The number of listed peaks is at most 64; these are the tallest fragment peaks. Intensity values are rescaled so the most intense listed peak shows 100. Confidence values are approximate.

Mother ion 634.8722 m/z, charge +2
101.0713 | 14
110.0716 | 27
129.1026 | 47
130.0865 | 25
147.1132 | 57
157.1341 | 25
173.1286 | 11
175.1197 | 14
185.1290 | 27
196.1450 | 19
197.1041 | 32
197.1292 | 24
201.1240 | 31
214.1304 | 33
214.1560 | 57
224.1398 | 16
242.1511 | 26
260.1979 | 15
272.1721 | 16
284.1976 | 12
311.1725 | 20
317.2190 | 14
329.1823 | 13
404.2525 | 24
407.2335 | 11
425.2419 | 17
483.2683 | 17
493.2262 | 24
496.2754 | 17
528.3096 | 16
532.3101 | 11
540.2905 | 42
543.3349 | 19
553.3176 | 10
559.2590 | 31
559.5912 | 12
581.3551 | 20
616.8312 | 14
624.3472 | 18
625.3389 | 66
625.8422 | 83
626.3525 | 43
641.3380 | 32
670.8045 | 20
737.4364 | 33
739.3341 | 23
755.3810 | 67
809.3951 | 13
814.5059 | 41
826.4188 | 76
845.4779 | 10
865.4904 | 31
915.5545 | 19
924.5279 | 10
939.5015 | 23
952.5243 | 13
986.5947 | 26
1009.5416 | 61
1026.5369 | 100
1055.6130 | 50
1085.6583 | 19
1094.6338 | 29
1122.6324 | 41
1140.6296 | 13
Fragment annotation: y1 147.1132 | y2 260.1979 | y3 317.2190 | y4 404.2525 | y5 532.3101 | y8 845.4779 | y10 1055.6130 | y10²⁺ 528.3096 | b2 214.1304 | b6 624.3472 | b7 737.4364 | b8 865.4904 | b9 952.5243 | b10 1009.5416 | b11 1122.6324 | y1-H2O 129.1026 | y1-NH3 130.0865 | b2-NH3 197.1041 | b10-H2O²⁺ 496.2754 | a9 924.5279 | a11 1094.6338 | prec-NH3²⁺ 626.3525 | int(IQS-H2O) 311.1725 | int(IQS) 329.1823 | Q immonium 101.0713
Top candidate: GRPIEAIQSGLK
P(correct): 0.99
Molecular formula: C55H97N17O17; Theoretical neutral mass: 1267.7248 Da; Error: +3.9 ppm; Matched intensity: 37%; Protein match: CoA-substrate-specific enzyme activase, putative (SAMN02745219_03170, A0A1M6LK93); Position in protein: 35-46; Termini: one end was not made by the enzyme

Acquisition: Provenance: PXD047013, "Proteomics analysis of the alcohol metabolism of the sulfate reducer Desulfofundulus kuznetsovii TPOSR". Taxonomy: Desulfofundulus sp. TPOSR. Experimental condition: strain: TPOSR (DSM 110707); genome: GCF_011393055.1; material: cells; treatment: lactate (20 mM) as electron donor; time: mid-exponential phase. Digestion of the proteins employed trypsin. Precursors were fragmented using HCD; instrument: Orbitrap Exploris 480.